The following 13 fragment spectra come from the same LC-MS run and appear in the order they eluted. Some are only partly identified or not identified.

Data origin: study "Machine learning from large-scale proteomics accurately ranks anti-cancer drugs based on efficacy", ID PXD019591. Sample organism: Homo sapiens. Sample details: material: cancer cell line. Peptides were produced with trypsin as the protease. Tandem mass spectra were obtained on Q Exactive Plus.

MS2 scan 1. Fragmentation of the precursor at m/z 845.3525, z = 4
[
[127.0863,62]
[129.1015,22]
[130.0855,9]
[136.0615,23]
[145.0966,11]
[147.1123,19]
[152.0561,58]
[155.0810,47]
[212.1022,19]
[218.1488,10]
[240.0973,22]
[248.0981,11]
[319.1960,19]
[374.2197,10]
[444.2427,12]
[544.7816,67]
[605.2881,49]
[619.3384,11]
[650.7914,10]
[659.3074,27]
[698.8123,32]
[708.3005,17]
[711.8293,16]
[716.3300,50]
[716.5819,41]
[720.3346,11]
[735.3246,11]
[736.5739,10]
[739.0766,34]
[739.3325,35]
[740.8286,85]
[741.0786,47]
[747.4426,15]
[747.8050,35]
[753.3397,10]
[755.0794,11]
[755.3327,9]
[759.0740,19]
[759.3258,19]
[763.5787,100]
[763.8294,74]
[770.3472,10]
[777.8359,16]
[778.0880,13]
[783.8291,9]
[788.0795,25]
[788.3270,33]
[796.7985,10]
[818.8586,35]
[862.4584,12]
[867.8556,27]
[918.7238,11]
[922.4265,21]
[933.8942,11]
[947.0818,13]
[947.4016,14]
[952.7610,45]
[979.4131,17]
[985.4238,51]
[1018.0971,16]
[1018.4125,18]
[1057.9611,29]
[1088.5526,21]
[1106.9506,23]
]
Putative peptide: AT[Phospho]GPPSQNSNIGTGRGSEGDC[Carbamidomethyl]S[Phospho]PEDKNSVTAK (very low); else ATGPPSQNSNIGTGRGS[Phospho]EGDC[Carbamidomethyl]S[Phospho]PEDKNSVTAK (very low); else ATGPPSQNS[Phospho]NIGTGRGSEGDC[Carbamidomethyl]S[Phospho]PEDKNSVTAK (very low); else ATGPPS[Phospho]QNSNIGTGRGSEGDC[Carbamidomethyl]S[Phospho]PEDKNSVTAK (very low)
Ion assignments under the best match: y1 +K = 147.1123, y2 +A = 218.1488, y3 +T = 319.1960, y6 +NSV = 619.3384, y7^2 +K = 374.2197, y8 +D = 862.4584, y10 +PE = 1088.5526, y10^2 = 544.7816, y12^2 +C[Carbamidomethyl]S[Phospho] = 708.3005, y1-H2O = 129.1015, y1-NH3 = 130.0855, y12-H3PO4^2 = 659.3074, b2-H3PO4 = 155.0810, b3-H3PO4 = 212.1022

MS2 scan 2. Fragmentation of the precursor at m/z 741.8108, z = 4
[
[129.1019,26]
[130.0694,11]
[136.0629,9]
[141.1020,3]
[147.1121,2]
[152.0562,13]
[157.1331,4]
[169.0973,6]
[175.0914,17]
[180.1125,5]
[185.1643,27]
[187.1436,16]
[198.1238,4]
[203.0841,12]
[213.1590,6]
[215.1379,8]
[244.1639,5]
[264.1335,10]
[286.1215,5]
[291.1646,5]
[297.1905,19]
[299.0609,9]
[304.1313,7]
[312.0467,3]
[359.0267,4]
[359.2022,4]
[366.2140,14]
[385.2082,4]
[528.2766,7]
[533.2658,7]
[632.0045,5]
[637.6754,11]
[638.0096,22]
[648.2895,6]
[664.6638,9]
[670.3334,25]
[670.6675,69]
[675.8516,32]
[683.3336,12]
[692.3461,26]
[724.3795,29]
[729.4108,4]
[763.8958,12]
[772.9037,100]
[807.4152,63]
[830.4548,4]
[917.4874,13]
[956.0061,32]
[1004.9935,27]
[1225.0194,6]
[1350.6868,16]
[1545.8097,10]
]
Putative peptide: MAES[Phospho]PC[Carbamidomethyl]S[Phospho]PSGQQPPSPPSPDELPANVK (low); else MATLTSGGEKPNKDLES[Phospho]C[Carbamidomethyl]SDDDNQGSK (very low); else MAES[Phospho]PC[Carbamidomethyl]SPS[Phospho]GQQPPSPPSPDELPANVK (very low); else MAESPC[Carbamidomethyl]S[Phospho]PS[Phospho]GQQPPSPPSPDELPANVK (very low)
Ion assignments under the best match: y1 +K = 147.1121, y13 = 1350.6868, y13^2 = 675.8516, y14^2 +P = 724.3795, y15^2 +P = 772.9037, b2 +MA = 203.0841, y1-H2O = 129.1019, y15-H2O^2 = 763.8958, y23-NH3^2 = 1225.0194, a2 = 175.0914, a3 = 304.1313

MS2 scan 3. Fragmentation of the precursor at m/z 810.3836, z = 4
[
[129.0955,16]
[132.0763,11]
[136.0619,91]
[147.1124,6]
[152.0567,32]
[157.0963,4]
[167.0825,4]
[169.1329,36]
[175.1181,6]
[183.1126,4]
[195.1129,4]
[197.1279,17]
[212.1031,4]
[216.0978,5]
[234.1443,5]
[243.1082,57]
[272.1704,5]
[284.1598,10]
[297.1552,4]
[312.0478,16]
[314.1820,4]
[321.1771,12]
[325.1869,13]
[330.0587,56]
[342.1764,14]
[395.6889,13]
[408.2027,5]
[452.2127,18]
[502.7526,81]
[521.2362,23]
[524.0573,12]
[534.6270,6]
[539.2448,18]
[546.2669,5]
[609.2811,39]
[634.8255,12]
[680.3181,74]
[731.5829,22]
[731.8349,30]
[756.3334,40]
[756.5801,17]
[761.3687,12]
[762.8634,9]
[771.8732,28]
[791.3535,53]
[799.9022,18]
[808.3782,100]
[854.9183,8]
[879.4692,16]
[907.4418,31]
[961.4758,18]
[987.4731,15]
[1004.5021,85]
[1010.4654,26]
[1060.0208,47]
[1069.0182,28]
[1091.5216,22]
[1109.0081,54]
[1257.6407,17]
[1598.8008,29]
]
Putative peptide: GGQVSLTVHGTQQVHS[Phospho]PPEQSPVQANSSSSK (medium); else GGQVSLTVHGT[Phospho]QQVHSPPEQSPVQANSSSSK (very low); else GGQVS[Phospho]LTVHGTQQVHSPPEQSPVQANSSSSK (very low); else GGQVSLT[Phospho]VHGTQQVHSPPEQSPVQANSSSSK (very low)
From protein: MHC class II regulatory factor RFX1 (RFX1, P22670); Location: 189-219
Ion assignments under the best match: y1 +K = 147.1124, y2 +S = 234.1443, y3 +S = 321.1771, y4 +S = 408.2027, y6 +NS = 609.2811, y7 +A = 680.3181, y8 +Q = 808.3782, y9 +V = 907.4418, y10 +P = 1004.5021, y10^2 = 502.7526, y11 +S = 1091.5216, y11^2 = 546.2669, y15^2 = 771.8732, b3 +GGQ = 243.1082, b4 +V = 342.1764, b9 = 879.4692, b19^2 = 1010.4654, y8-NH3 = 791.3535, y8-H2O^2 = 395.6889, y10-NH3 = 987.4731, y15-H2O^2 = 762.8634, b16-H3PO4 = 1598.8008, b16-H3PO4^2 = 799.9022, b19-H3PO4^2 = 961.4758, b21-H3PO4^2 = 1069.0182, b21-H2O^2 = 1109.0081, a4 = 314.1820, internal PV-CO = 169.1329, internal PP = 195.1129, internal PV = 197.1279, internal QS = 216.0978, internal SPV = 284.1598, internal PVQ = 325.1869, internal PPEQ = 452.2127, internal PPEQS = 539.2448

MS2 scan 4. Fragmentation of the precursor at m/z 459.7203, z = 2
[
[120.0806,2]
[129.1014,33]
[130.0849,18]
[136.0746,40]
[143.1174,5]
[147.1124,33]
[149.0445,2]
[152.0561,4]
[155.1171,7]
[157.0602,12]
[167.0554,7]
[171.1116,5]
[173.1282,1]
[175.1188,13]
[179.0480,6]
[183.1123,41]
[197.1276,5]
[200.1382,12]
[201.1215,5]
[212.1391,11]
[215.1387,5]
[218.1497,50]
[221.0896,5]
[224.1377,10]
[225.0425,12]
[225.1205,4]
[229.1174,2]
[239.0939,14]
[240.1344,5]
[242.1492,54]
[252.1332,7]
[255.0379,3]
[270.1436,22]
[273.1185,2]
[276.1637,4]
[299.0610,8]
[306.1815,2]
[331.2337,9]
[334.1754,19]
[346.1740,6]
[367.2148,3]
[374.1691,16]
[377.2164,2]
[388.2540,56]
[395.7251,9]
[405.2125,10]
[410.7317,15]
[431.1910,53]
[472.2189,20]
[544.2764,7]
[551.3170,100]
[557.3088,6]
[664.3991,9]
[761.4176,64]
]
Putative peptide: SS[Phospho]LYGIAK (fairly high); else S[Phospho]SLYGIAK (very low)
Molecular formula: C38H64N9O15P; Mass error: +0.1 ppm; From protein: DENN domain-containing protein 4C (DENND4C, Q5VZ89); Location: 1183-1190; Order taken from the database: S1-S2
Ion assignments under the best match: y1 +K = 147.1124, y2 +A = 218.1497, y3 +I = 331.2337, y4 +G = 388.2540, y5 +Y = 551.3170, y5^2 = 276.1637, y6 +L = 664.3991, b2 +SS[Phospho] = 255.0379, y1-H2O = 129.1014, y1-NH3 = 130.0849, y2-H2O = 200.1382, y2-NH3 = 201.1215, y7-H3PO4^2 = 367.2148, b2-H3PO4 = 157.0602, b3-H3PO4 = 270.1436, precursor-H3PO4^2 = 410.7317, internal GI-CO = 143.1174, internal GI = 171.1116, internal YG = 221.0896, internal GIA = 242.1492, internal LYG = 334.1754, internal YGIA = 405.2125, immonium Y = 136.0746

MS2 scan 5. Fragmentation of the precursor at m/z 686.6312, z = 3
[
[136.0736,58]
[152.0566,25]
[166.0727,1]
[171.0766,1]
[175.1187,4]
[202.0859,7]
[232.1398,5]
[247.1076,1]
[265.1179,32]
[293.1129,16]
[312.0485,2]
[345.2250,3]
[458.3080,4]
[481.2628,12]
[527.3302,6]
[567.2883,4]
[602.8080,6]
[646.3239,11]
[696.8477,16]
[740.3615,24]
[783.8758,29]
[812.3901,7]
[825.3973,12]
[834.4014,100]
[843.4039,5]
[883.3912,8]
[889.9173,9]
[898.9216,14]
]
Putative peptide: YETSSTSAGDRYDS[Phospho]LLGR (high)
Molecular formula: C82H129N24O36P; Mass error: -1.0 ppm; From protein: Protein phosphatase 1 regulatory subunit 12A (PPP1R12A, O14974); Location: 890-907; Order taken from the database: Y1-E2, T3-S14
Ion assignments: y1 +R = 175.1187, y2 +G = 232.1398, y3 +L = 345.2250, y4 +L = 458.3080, y16^2 = 883.3912, b2 +YE = 293.1129, y5-H3PO4 = 527.3302, y8-H3PO4^2 = 481.2628, y10-H3PO4^2 = 567.2883, y11-H3PO4^2 = 602.8080, y12-H3PO4^2 = 646.3239, y13-H3PO4^2 = 696.8477, y14-H3PO4^2 = 740.3615, y15-H3PO4^2 = 783.8758, y16-H3PO4^2 = 834.4014, y17-H3PO4^2 = 898.9216, a2 = 265.1179, immonium Y = 136.0736

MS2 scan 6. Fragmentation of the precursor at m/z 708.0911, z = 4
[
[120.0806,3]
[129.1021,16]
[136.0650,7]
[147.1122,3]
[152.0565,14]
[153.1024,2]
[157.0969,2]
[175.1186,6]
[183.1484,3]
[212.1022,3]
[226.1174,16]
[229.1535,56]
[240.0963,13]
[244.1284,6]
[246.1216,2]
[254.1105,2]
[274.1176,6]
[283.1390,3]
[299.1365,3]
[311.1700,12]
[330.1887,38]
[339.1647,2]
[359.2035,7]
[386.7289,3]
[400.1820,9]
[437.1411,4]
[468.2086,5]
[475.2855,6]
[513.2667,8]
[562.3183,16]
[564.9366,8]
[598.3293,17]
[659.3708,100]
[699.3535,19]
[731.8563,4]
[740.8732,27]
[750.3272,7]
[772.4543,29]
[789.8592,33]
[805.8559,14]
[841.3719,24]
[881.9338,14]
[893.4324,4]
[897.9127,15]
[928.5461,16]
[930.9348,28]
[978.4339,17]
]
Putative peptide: KDLS[Phospho]LGLDDSRTNT[Phospho]PQGVLPSSQLK (low); else KDLSLGLDDS[Phospho]RTNT[Phospho]PQGVLPSSQLK (very low); else KDLSLGLDDSRT[Phospho]NT[Phospho]PQGVLPSSQLK (very low)
From protein: Cyclin-dependent kinase 13 (CDK13, Q14004); Location: 1045-1069
Ion assignments under the best match: y1 +K = 147.1122, y4 +SQL = 475.2855, y5 +S = 562.3183, y6 +P = 659.3708, y6^2 = 330.1887, y7 +L = 772.4543, y7^2 = 386.7289, y9 +GV = 928.5461, b2 +KD = 244.1284, y1-H2O = 129.1021, b2-H2O = 226.1174, b13-H3PO4^2 = 699.3535, b14-H3PO4^2 = 789.8592, internal GV = 157.0969, internal PQG = 283.1390, internal PSSQ = 400.1820, internal PSSQL = 513.2667

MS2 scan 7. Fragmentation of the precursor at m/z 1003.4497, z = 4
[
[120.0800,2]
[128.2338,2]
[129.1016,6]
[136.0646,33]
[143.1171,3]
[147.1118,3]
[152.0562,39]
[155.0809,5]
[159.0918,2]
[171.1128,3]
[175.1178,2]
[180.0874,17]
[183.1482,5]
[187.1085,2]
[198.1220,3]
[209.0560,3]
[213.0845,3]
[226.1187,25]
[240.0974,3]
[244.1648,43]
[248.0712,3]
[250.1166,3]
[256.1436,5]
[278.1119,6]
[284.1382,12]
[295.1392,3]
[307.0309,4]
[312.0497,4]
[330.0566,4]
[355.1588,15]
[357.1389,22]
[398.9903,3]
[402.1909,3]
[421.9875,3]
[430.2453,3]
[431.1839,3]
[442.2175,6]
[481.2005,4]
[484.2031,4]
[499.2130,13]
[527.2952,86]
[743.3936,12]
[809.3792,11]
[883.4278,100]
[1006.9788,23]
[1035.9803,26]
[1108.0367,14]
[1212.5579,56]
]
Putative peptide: GLSGSDPTLNYNSLS[Phospho]PQEGPPNHSTSQGPQPGSDPWPK (very low); else GLSGS[Phospho]DPTLNYNSLSPQEGPPNHSTSQGPQPGSDPWPK (very low); else GLSGSDPTLNYNS[Phospho]LSPQEGPPNHSTSQGPQPGSDPWPK (very low); else GLSGSDPTLNY[Phospho]NSLSPQEGPPNHSTSQGPQPGSDPWPK (very low)
Ion assignments under the best match: y1 +K = 147.1118, y2 +P = 244.1648, y3 +W = 430.2453, y4 +P = 527.2952, y8 = 883.4278, y8^2 = 442.2175, y20^2 = 1035.9803, b2 +GL = 171.1128, y1-H2O = 129.1016, b6-H2O = 499.2130, a2 = 143.1171, internal GP = 155.0809, internal PQ-CO = 198.1220, internal DP = 213.0845, internal PQ = 226.1187, internal NY-CO = 250.1166, internal PW-CO = 256.1436, internal NY = 278.1119, internal PW = 284.1382, internal PQE = 355.1588, internal GSDP = 357.1389, immonium W = 159.0918

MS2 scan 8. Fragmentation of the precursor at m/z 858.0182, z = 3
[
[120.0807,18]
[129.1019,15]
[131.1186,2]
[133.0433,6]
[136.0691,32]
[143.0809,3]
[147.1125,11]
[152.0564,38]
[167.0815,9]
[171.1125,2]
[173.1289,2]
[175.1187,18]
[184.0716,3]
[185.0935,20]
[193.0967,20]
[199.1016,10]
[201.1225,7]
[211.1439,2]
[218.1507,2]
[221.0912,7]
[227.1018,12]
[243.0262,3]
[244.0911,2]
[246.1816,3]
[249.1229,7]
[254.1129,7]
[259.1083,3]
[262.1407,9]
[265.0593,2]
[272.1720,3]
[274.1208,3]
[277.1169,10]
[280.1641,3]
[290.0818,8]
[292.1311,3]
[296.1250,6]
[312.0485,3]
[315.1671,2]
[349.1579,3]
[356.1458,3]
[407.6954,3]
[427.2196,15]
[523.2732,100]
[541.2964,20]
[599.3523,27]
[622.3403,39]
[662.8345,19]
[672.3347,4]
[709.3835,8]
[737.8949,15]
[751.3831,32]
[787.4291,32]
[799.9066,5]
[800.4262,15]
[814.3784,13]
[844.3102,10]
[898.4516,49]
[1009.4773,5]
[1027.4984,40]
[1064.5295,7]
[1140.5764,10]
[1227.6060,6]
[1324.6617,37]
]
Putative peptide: GYNS[Phospho]DDNLC[Carbamidomethyl]EPSLEFEVPNHR (fairly high)
Molecular formula: C105H155N30O42PS; Mass error: -1.8 ppm; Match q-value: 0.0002; From protein: Protein Daple (CCDC88C, Q9P219); Location: 1544-1564; Order taken from the database: G1-Y2, N3-E10, P18-H20
Ion assignments: y1 +R = 175.1187, y4 +PNH = 523.2732, y4^2 = 262.1407, y5 +V = 622.3403, y6 +E = 751.3831, y7 +F = 898.4516, y8 +E = 1027.4984, y9 +L = 1140.5764, y10 +S = 1227.6060, y11 +P = 1324.6617, y11^2 = 662.8345, b2 +GY = 221.0912, y8-H2O = 1009.4773, a2 = 193.0967, internal PS-H2O = 167.0815, internal SL-CO = 173.1289, internal PS = 185.0935, internal SL = 201.1225, internal EP = 227.1018, internal EF-CO = 249.1229, internal EF-H2O = 259.1083, internal LC[Carbamidomethyl] = 274.1208, internal EF = 277.1169, internal C[Carbamidomethyl]E = 290.0818, internal EPSL = 427.2196, immonium F = 120.0807, immonium C(cam) = 133.0433

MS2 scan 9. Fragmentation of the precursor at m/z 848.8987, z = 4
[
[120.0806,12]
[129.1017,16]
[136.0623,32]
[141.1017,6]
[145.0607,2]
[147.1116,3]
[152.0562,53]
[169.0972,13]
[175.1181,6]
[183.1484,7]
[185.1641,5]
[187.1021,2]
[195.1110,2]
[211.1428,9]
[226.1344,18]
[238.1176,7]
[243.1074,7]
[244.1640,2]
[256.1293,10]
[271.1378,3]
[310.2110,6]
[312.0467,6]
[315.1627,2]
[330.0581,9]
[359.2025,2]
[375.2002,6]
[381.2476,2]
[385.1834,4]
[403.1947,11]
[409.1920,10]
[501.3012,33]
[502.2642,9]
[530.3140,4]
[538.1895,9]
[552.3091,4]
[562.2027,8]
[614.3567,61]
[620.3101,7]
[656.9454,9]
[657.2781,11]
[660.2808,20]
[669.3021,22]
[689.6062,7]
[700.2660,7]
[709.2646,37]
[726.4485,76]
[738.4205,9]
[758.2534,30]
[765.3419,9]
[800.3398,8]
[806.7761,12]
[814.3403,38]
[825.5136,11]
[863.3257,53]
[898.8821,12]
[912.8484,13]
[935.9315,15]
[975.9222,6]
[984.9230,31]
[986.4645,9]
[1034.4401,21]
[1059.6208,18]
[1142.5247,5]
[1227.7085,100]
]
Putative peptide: RHDS[Phospho]SGSGHS[Phospho]AFEPLVANGVPASFVPKPGSLK (very low); else RHDSS[Phospho]GSGHS[Phospho]AFEPLVANGVPASFVPKPGSLK (very low); else RHDSSGS[Phospho]GHS[Phospho]AFEPLVANGVPASFVPKPGSLK (very low); else RHDS[Phospho]SGS[Phospho]GHSAFEPLVANGVPASFVPKPGSLK (very low)
Ion assignments under the best match: y1 +K = 147.1116, y5 = 501.3012, y7 +PK = 726.4485, y8 +V = 825.5136, y10 +SF = 1059.6208, y10^2 = 530.3140, y12 +PA = 1227.7085, y12^2 = 614.3567, b3 +RHD = 409.1920, b13^2 = 758.2534, b14^2 +P = 806.7761, b14^3 = 538.1895, b15^2 +L = 863.3257, b16^2 +V = 912.8484, b19^3 +ANG = 689.6062, y1-H2O = 129.1017, b13-H3PO4^2 = 709.2646, b15-H3PO4^2 = 814.3403, b19-H3PO4^2 = 984.9230, b20-H3PO4^2 = 1034.4401, internal PA-CO = 141.1017, internal SG = 145.0607, internal PA = 169.0972, internal PL-CO = 183.1484, internal PL = 211.1428, internal PAS-H2O = 238.1176, internal ANG = 243.1074, internal PAS = 256.1293, internal NGV = 271.1378, internal PLV = 310.2110, internal PLVA = 381.2476, internal PASF = 403.1947, internal PASFV = 502.2642, internal PLVANG = 552.3091, immonium F = 120.0806

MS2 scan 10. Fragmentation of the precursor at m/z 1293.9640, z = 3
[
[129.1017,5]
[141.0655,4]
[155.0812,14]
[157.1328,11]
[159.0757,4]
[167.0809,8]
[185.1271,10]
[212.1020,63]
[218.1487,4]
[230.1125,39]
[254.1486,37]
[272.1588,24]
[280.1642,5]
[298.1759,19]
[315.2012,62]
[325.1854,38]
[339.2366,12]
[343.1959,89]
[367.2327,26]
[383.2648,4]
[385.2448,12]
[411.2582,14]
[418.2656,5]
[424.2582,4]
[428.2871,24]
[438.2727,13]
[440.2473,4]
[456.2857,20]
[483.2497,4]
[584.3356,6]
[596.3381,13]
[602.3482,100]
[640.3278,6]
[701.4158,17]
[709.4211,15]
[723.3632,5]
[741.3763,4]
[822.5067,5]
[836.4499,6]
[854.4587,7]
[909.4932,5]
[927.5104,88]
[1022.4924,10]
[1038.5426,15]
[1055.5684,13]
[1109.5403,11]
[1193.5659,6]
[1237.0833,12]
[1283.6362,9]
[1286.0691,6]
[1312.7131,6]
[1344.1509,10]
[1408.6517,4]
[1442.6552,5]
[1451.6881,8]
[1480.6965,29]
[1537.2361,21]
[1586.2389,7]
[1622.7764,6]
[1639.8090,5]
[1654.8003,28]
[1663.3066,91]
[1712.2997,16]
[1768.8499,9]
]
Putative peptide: ASAILPGVLGSETLSNEVFQES[Phospho]EEEKQPEVPSSLAK (high)
Molecular formula: C165H268N41O64P; Mass error: -0.3 ppm; From protein: Protein Niban 1 (NIBAN1, Q9BZQ8); Location: 601-636; Order taken from the database: A1-S2, L5-V8, G10-L14, S15-E24, E25-K26, P28-E29, P31-S32, S33-L34, A35-K36
Ion assignments: y2 +AK = 218.1487, y4 +SL = 418.2656, y6 +PS = 602.3482, y7 +V = 701.4158, y9 +PE = 927.5104, y10 +Q = 1055.5684, y12 +EK = 1312.7131, y22^2 = 1286.0691, y28^2 = 1586.2389, b2 +AS = 159.0757, b3 +A = 230.1125, b4 +I = 343.1959, b8 = 709.4211, b9 +L = 822.5067, y1-H2O = 129.1017, y6-H2O = 584.3356, y9-H2O = 909.4932, y10-NH3 = 1038.5426, y15-H3PO4 = 1639.8090, y16-H3PO4 = 1768.8499, y18-H3PO4^2 = 1022.4924, y21-H3PO4^2 = 1193.5659, y22-H3PO4^2 = 1237.0833, y24-H3PO4^2 = 1344.1509, y27-H3PO4^2 = 1480.6965, y28-H3PO4^2 = 1537.2361, b2-H2O = 141.0655, b3-H2O = 212.1020, b4-H2O = 325.1854, b5-H2O = 438.2727, a4 = 315.2012, internal PG = 155.0812, internal AI-CO = 157.1328, internal AI = 185.1271, internal PGV = 254.1486, internal SAI = 272.1588, internal LPGV = 367.2327, internal SAIL = 385.2448

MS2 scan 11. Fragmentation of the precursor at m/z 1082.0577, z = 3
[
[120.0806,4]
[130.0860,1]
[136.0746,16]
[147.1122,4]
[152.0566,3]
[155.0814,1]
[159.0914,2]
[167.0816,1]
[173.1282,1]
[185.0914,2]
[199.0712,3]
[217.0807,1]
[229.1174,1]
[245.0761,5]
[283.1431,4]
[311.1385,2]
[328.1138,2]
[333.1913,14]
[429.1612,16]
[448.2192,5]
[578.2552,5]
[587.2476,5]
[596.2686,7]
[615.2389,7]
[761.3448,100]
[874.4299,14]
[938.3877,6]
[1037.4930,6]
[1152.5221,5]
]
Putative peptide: YFDTNS[Phospho]EVEEES[Phospho]EEDEDYIPSEDWK (low); else YFDT[Phospho]NSEVEEES[Phospho]EEDEDYIPSEDWK (very low)
From protein: Mesoderm induction early response protein 1 (MIER1, Q8N108); Location: 155-179
Ion assignments under the best match: y1 +K = 147.1122, y2 +W = 333.1913, y3 +D = 448.2192, y6 +PSE = 761.3448, y7 +I = 874.4299, y8 +Y = 1037.4930, y9 +D = 1152.5221, b2 +YF = 311.1385, y1-NH3 = 130.0860, b8-H3PO4 = 938.3877, a2 = 283.1431, internal PS-H2O = 167.0816, internal PS = 185.0914, internal DT-H2O = 199.0712, internal DT = 217.0807, internal EV = 229.1174, internal ED = 245.0761, internal PSED = 429.1612, internal PSEDW = 615.2389, immonium F = 120.0806, immonium Y = 136.0746, immonium W = 159.0914

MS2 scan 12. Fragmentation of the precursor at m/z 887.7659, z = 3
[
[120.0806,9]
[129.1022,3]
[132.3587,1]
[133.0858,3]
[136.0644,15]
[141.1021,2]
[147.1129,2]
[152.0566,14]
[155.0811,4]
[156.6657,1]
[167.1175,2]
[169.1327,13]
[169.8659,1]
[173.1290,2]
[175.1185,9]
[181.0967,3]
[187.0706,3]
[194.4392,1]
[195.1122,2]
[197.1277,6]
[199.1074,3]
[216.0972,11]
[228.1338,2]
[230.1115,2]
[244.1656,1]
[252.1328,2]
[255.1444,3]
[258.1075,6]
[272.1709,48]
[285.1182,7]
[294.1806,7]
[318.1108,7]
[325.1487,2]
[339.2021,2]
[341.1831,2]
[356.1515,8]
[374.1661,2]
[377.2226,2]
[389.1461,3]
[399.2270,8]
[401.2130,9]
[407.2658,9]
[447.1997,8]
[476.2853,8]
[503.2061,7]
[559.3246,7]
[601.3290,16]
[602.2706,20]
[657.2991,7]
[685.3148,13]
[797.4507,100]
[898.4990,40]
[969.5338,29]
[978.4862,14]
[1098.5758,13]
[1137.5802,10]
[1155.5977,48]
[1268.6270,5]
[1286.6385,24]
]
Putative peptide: TNSAEVT[Phospho]PPVLSVMGEATPVSIEPR (fairly high); else TNSAEVTPPVLS[Phospho]VMGEATPVSIEPR (very low)
Molecular formula: C111H186N29O42PS; Mass error: -0.4 ppm; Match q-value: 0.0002; From protein: Mitotic deacetylase-associated SANT domain protein (MIDEAS, Q6PJG2); Location: 698-722; Order taken from the database: T1-N2, S3-A4, T7-V13, P19-V20, S21-I22
Ion assignments under the best match: y1 +R = 175.1185, y2 +P = 272.1709, y3 +E = 401.2130, y5 +SI = 601.3290, y7 +PV = 797.4507, y7^2 = 399.2270, y8 +T = 898.4990, y9 +A = 969.5338, y10 +E = 1098.5758, y11 +G = 1155.5977, y12 +M = 1286.6385, b2 +TN = 216.0972, b4 +SA = 374.1661, b5 +E = 503.2061, b6 +V = 602.2706, y2-NH3 = 255.1444, y11-H2O = 1137.5802, y12-H2O = 1268.6270, b3-H2O = 285.1182, b4-H2O = 356.1515, b7-H3PO4 = 685.3148, b10-H3PO4 = 978.4862, internal PP-CO = 167.1175, internal PV-CO = 169.1327, internal TP-H2O = 181.0967, internal GE = 187.0706, internal PP = 195.1122, internal PV = 197.1277, internal TP = 199.1074, internal GEA = 258.1075, internal PPV = 294.1806, internal MGE = 318.1108, internal MGEA = 389.1461, internal PPVL = 407.2658

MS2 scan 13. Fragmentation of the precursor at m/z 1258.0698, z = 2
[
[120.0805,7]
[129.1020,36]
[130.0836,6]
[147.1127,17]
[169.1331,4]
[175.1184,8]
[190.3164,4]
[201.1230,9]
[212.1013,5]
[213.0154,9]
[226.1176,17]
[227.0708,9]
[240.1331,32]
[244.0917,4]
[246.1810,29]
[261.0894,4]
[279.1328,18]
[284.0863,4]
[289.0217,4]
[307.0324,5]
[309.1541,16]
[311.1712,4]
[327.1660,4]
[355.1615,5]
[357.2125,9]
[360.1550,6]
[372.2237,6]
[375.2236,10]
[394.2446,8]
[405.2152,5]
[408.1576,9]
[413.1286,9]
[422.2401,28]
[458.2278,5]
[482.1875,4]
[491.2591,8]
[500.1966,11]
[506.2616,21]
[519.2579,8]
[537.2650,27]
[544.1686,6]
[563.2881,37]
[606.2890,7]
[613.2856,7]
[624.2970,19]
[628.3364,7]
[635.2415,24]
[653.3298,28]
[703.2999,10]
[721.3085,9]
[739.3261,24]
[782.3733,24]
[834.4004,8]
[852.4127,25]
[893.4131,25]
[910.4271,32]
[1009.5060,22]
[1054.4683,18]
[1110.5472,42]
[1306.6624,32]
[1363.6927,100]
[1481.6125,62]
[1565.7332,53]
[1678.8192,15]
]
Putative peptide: [Gln->pyro-Glu]-QKS[Phospho]LDSDLSDGPVTVQEFMEVK (fairly high); else [Gln->pyro-Glu]-QKSLDS[Phospho]DLSDGPVTVQEFMEVK (very low)
Molecular formula: C105H168N25O42PS; Mass error: +0.5 ppm; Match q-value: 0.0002; From protein: ARF GTPase-activating protein GIT2 (GIT2, Q14161); Location: 413-434; Order taken from the database: Q1-K2, S3-D5, S6-D7, S9-D10, P12-V13
Ion assignments under the best match: y1 +K = 147.1127, y2 +V = 246.1810, y3 +E = 375.2236, y4 +M = 506.2616, y5 +F = 653.3298, y6 +E = 782.3733, y7 +Q = 910.4271, y8 +V = 1009.5060, y9 +T = 1110.5472, y11 +PV = 1306.6624, y12 +G = 1363.6927, y14 +SD = 1565.7332, y15 +L = 1678.8192, b2 +[Gln->pyro-Glu]-QK = 240.1331, b5 +S[Phospho]LD = 635.2415, b13^2 = 703.2999, y1-H2O = 129.1020, y3-H2O = 357.2125, y7-NH3 = 893.4131, b3-H3PO4 = 309.1541, b4-H3PO4 = 422.2401, b5-H3PO4 = 537.2650, b6-H3PO4 = 624.2970, b7-H3PO4 = 739.3261, b8-H3PO4 = 852.4127, b10-H3PO4 = 1054.4683, internal LS = 201.1230, internal ME = 261.0894, internal MEV = 360.1550, internal EFM = 408.1576, immonium F = 120.0805